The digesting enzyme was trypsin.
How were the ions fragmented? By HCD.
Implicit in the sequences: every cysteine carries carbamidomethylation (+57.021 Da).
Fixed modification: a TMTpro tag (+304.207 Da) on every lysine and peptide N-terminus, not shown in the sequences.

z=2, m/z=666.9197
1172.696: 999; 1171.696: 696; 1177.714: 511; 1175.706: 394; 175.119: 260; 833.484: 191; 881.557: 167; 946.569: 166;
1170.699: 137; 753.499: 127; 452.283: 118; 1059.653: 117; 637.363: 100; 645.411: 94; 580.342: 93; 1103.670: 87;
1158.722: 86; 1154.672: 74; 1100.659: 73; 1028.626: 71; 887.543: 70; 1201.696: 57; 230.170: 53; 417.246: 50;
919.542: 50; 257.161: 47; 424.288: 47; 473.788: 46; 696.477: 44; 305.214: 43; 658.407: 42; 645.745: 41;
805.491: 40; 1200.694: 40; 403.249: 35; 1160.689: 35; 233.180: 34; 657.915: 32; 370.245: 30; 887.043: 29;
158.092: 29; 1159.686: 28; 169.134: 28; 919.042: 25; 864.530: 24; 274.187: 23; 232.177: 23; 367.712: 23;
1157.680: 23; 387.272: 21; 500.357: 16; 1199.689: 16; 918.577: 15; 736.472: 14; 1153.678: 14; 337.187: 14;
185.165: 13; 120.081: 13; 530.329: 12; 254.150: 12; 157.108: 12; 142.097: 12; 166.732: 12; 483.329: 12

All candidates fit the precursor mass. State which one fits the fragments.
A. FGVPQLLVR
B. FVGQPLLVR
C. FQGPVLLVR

Chosen: C (FQGPVLLVR). How many b and y ions match? 10 for A, 10 for B and 14 for C.

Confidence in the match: 0.99
Peak assignments: imm(F) = 120.08, y1-H2O = 157.11, y1-NH3 = 158.09, y1 = 175.12, internal GPV = 254.15, y2-NH3 = 257.16, y2 = 274.19, tag ion = 305.21, y3-NH3 = 370.25, y3 = 387.27, a1 = 424.29, b1 = 452.28, y4-NH3 = 483.33, y4 = 500.36, b2 = 580.34, b3 = 637.36, precursor-H2O++ = 657.92, precursor-NH3++ = 658.41, y6 = 696.48, y7-NH3 = 736.47, y7 = 753.50, a5 = 805.49, b5 = 833.48, y8-NH3 = 864.53, y8 = 881.56, a6 = 918.58, b6 = 946.57, b7 = 1059.65, b8 = 1158.72